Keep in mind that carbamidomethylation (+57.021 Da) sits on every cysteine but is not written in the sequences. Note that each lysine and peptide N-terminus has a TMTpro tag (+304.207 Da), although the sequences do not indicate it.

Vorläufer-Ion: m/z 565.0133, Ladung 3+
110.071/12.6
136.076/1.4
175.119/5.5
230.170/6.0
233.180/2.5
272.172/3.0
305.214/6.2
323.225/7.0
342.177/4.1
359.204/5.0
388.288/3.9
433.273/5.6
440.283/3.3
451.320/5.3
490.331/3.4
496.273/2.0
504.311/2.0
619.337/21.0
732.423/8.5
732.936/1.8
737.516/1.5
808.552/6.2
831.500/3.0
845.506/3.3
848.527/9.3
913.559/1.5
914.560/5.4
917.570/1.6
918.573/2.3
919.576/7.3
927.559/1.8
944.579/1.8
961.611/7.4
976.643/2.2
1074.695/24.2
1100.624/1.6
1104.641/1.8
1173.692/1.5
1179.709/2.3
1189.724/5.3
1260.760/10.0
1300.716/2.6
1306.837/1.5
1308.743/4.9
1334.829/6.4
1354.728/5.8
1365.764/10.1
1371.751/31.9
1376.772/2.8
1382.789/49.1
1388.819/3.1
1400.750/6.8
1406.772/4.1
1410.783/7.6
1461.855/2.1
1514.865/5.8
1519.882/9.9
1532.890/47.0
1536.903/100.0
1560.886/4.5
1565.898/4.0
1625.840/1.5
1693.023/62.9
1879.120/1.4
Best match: QADIIGKPSR
Posterior probability: 99%
Modifications: only the fixed ones | Molecular formula: C62[13C]14H131N17[15N]4O21 | Error: +0.1 ppm | Intensity explained: 33% | Backbone bonds with an ion: 7 of 9 | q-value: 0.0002 | From protein: Glycerol-3-phosphate phosphatase (Pgp, D3ZDK7) | Precursor neutral mass: 1692.018 Da
Assigned peaks:
110.071/12.6 "unassigned"
136.076/1.4 "unassigned"
175.119/5.5 "y(1)"
230.170/6.0 "unassigned"
233.180/2.5 "unassigned"
272.172/3.0 "unassigned"
305.214/6.2 "intact tag"
323.225/7.0 "unassigned"
342.177/4.1 "y(3)-NH3"
359.204/5.0 "y(3)"
388.288/3.9 "unassigned"
433.273/5.6 "b(1)"
440.283/3.3 "unassigned"
451.320/5.3 "unassigned"
490.331/3.4 "unassigned"
496.273/2.0 "unassigned"
504.311/2.0 "b(2)"
619.337/21.0 "b(3)"
732.423/8.5 "b(4)"
732.936/1.8 "unassigned"
737.516/1.5 "unassigned"
808.552/6.2 "unassigned"
831.500/3.0 "y(5)-NH3"
845.506/3.3 "b(5)"
848.527/9.3 "y(5)"
913.559/1.5 "unassigned"
914.560/5.4 "unassigned"
917.570/1.6 "unassigned"
918.573/2.3 "unassigned"
919.576/7.3 "unassigned"
927.559/1.8 "unassigned"
944.579/1.8 "y(6)-NH3"
961.611/7.4 "y(6)"
976.643/2.2 "unassigned"
1074.695/24.2 "y(7)"
1100.624/1.6 "unassigned"
1104.641/1.8 "unassigned"
1173.692/1.5 "unassigned"
1179.709/2.3 "unassigned"
1189.724/5.3 "y(8)"
1260.760/10.0 "y(9)"
1300.716/2.6 "unassigned"
1306.837/1.5 "a(7)"
1308.743/4.9 "unassigned"
1334.829/6.4 "b(7)"
1354.728/5.8 "unassigned"
1365.764/10.1 "unassigned"
1371.751/31.9 "unassigned"
1376.772/2.8 "unassigned"
1382.789/49.1 "unassigned"
1388.819/3.1 "unassigned"
1400.750/6.8 "unassigned"
1406.772/4.1 "unassigned"
1410.783/7.6 "unassigned"
1461.855/2.1 "unassigned"
1514.865/5.8 "unassigned"
1519.882/9.9 "unassigned"
1532.890/47.0 "unassigned"
1536.903/100.0 "unassigned"
1560.886/4.5 "unassigned"
1565.898/4.0 "unassigned"
1625.840/1.5 "unassigned"
1693.023/62.9 "p"
1879.120/1.4 "unassigned"

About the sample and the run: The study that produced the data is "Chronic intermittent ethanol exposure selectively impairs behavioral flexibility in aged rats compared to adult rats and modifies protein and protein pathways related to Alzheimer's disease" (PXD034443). Sampled organism(s): Rattus norvegicus. Sample details: material: hippocampus; time: young adult (8 weeks old at start); tmt mix: ethanol gavage and water gavage rats; fraction: 9. enzyme=trypsin. Analysis was carried out on Q Exactive HF.